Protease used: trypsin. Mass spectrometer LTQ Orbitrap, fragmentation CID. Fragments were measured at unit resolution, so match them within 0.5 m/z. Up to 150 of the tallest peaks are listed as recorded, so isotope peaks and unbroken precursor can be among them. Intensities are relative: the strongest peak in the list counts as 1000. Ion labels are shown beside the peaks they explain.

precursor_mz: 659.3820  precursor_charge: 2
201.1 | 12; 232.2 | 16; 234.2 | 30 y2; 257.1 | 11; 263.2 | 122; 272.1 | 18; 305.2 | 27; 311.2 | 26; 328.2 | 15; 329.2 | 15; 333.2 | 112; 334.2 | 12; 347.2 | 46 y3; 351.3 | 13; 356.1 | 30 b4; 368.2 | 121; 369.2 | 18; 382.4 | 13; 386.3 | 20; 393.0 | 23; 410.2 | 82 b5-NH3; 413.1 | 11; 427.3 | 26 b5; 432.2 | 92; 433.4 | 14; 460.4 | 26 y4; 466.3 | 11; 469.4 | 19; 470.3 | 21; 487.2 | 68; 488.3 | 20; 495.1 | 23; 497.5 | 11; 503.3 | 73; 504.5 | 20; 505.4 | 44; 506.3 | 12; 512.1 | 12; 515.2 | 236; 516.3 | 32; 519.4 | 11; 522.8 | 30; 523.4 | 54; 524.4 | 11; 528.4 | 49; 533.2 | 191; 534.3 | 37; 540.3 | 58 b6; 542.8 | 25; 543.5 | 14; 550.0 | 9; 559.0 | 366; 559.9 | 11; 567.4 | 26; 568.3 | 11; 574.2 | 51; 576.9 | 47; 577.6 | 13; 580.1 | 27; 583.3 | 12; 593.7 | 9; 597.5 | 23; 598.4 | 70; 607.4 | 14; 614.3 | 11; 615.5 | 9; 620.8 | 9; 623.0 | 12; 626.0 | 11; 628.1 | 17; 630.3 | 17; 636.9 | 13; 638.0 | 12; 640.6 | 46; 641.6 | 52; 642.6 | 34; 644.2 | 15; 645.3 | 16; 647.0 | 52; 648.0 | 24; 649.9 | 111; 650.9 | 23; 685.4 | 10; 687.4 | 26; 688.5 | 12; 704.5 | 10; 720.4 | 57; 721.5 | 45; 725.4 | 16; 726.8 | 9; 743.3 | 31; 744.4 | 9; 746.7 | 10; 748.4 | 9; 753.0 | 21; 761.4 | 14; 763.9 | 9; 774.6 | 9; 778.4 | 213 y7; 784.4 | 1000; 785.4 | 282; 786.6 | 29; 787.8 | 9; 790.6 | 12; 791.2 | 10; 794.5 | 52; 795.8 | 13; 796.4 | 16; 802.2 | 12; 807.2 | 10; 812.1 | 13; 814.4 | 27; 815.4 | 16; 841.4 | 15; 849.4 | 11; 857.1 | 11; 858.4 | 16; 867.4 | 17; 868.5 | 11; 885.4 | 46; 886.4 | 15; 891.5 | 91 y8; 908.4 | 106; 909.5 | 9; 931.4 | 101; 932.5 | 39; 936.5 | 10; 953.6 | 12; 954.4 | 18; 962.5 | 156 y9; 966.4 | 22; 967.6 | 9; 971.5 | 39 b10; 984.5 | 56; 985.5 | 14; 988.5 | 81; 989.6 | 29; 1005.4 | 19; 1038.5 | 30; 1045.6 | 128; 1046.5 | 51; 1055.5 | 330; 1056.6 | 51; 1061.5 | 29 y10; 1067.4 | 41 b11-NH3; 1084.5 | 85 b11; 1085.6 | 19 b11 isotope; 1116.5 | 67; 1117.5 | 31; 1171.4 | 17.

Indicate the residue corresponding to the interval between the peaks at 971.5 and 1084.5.
Here the gap is 113.0, a match for leucine or isoleucine (L/I) with its residue mass of 113.1.

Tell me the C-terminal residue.
Lysine, symbol K.

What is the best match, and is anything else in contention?
* ANAVALGNFLISK (confidence 99%)

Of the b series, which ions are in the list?
b4, b5, b6, b10 and b11.